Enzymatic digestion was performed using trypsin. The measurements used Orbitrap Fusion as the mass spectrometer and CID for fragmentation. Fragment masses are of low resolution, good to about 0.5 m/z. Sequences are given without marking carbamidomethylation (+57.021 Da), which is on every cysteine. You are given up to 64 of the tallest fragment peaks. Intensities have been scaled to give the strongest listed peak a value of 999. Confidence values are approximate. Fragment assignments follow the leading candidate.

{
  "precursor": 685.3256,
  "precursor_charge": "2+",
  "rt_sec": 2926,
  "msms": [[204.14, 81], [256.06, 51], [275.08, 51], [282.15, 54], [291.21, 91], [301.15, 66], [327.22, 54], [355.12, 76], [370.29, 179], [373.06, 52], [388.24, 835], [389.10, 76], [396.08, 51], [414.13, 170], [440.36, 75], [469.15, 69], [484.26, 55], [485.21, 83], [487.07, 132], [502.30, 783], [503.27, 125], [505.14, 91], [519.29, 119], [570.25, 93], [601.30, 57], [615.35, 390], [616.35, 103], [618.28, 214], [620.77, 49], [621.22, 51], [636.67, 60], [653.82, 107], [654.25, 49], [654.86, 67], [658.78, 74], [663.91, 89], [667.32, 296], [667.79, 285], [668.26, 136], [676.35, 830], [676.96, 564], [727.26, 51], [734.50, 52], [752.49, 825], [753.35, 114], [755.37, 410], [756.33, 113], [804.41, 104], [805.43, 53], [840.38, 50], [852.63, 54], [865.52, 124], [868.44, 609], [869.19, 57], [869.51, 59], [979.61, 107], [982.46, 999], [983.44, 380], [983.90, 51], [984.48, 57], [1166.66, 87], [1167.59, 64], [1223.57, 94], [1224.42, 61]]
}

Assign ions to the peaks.
- 204.14: y(2)
- 291.21: y(3)
- 370.29: y(4)-H2O
- 373.06: b(3)-H2O
- 388.24: y(4)
- 389.10: y(4) iso1
- 484.26: y(5)-H2O
- 485.21: y(5)-NH3
- 487.07: b(4)-H2O
- 502.30: y(5)
- 503.27: y(5) iso1
- 505.14: b(4)
- 570.25: y(10) 2+
- 601.30: b(5)-NH3
- 615.35: y(6)
- 616.35: y(6) iso1
- 618.28: b(5)
- 620.77: y(11) 2+
- 676.35: prec-H2O 2+
- 727.26: a(6)
- 734.50: y(7)-H2O
- 752.49: y(7)
- 753.35: y(7) iso1
- 755.37: b(6)
- 756.33: b(6) iso1
- 840.38: a(7)
- 865.52: y(8)
- 868.44: b(7)
- 979.61: y(9)
- 982.46: b(8)
- 983.44: b(8) iso1
- 1166.66: b(10)
- 1167.59: b(10) iso1
- 1223.57: b(11)
- 1224.42: b(11) iso1

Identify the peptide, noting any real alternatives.
[Formyl]-TTCNLHINPSGK
Assignment confidence: 90%

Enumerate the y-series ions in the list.
y2, y3, y4, y5, y6, y7, y8, y9, y10 and y11.

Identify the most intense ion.
The ion observed at m/z 982.46 is b(8). It represents the first 8 residues (TTCNLHIN), charge 1+.

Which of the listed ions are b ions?
b4, b5, b6, b7, b8, b10 and b11.